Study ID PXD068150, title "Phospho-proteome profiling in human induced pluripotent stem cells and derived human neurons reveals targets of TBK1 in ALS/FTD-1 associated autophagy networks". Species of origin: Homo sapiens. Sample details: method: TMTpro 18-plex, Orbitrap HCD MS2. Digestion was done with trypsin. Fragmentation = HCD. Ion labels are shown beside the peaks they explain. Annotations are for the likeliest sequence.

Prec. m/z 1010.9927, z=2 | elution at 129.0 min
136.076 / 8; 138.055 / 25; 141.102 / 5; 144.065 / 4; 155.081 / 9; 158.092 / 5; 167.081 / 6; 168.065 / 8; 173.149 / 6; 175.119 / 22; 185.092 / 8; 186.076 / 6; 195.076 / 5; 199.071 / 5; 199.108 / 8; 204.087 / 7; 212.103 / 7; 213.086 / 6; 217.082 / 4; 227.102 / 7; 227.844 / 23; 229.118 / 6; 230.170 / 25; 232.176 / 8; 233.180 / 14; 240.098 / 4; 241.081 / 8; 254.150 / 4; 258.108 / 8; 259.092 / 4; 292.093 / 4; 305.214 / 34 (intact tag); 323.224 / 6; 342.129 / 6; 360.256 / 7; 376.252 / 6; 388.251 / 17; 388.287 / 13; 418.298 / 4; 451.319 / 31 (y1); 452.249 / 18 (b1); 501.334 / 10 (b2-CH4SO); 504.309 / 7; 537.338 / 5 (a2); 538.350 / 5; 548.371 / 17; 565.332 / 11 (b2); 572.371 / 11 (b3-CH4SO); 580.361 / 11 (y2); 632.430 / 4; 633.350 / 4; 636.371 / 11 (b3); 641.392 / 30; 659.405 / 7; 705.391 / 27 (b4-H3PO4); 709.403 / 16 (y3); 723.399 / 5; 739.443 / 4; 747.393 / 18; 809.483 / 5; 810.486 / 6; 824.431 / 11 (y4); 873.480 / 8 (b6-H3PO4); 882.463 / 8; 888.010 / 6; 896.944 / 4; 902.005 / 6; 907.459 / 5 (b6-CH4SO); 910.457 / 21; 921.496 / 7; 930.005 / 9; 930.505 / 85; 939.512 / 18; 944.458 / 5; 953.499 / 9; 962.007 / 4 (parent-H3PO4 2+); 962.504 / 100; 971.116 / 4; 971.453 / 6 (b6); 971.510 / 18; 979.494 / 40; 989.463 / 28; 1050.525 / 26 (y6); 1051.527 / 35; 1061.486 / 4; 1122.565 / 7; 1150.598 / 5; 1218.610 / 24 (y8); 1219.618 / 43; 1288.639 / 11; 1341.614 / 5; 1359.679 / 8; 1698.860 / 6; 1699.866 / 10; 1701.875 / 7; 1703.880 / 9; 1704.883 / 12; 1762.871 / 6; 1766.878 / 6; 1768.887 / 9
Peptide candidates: {"(+304.21)-M(+15.99)LAS(+79.97)PAPEDEEK(+304.21)": "confident, 99%"}
PTMs: a TMTpro tag on the N-terminus, oxidation on M1, phosphorylation on S4 and a TMTpro tag on K12
Calculated monoisotopic mass: 2019.9721 Da
Error: -0.6 ppm
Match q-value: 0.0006
Source protein: TBC1 domain family member 16 (TBC1D16, Q8TBP0)
Species: Homo sapiens
Measured neutral mass: 2019.971 Da